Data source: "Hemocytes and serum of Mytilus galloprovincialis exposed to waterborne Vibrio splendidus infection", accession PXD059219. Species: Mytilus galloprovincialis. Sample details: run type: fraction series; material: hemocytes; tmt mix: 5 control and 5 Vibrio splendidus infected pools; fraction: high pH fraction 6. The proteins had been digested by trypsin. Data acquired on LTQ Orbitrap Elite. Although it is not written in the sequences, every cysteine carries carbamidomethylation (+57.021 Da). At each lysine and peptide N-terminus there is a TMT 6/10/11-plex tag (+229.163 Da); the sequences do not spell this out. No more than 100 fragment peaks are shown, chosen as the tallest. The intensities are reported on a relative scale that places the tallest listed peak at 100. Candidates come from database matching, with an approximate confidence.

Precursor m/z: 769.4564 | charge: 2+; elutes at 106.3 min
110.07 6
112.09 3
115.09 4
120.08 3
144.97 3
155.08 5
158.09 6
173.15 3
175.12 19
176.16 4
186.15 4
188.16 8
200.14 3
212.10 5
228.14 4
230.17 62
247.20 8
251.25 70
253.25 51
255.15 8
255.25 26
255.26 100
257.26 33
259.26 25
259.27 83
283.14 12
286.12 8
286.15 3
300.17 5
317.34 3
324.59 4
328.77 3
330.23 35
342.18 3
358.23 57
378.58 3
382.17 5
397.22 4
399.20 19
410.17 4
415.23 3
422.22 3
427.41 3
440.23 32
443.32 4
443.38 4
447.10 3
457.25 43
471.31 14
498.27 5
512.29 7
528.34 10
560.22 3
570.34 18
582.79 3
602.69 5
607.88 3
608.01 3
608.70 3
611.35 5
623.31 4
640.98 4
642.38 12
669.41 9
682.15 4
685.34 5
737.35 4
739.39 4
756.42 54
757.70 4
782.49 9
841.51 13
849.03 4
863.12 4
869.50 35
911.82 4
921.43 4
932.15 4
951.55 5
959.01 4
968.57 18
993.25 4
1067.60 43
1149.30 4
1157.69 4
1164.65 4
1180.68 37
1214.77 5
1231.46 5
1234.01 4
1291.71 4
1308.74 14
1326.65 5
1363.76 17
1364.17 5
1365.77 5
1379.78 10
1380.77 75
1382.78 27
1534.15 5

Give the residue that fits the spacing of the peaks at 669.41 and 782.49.
The spacing of 113.08 matches leucine or isoleucine (L/I), whose residue mass is 113.08.

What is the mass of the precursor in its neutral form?
The calculation (m/z − 1.00728) × 2 returns 1536.898 Da.

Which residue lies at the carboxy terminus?
Arginine [R].

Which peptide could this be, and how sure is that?
QIGNNLVIPGGAR, near certain, 99%

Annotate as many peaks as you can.
ion	m/z
imm. R-NH3	112.09
y1-NH3	158.09
y1	175.12
int. PGG	212.10
intact tag	230.17
int. PGGA	283.14
int. GNN	286.12
y3-NH3	286.15
a1	330.23
int. NNL	342.18
b1	358.23
int. IGNN	399.20
y5-NH3	440.23
a2	443.32
y5	457.25
b2	471.31
b3	528.34
y6	570.34
b4	642.38
y7	669.41
b5-NH3	739.39
b5	756.42
y8	782.49
a6	841.51
b6	869.50
b7-NH3	951.55
b7	968.57
y11	1067.60
y12	1180.68

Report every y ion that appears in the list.
y1, y5, y6, y7, y8, y11 and y12.

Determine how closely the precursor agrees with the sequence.
The calculated m/z equals 769.4542; accordingly, the error equals +2.8 ppm.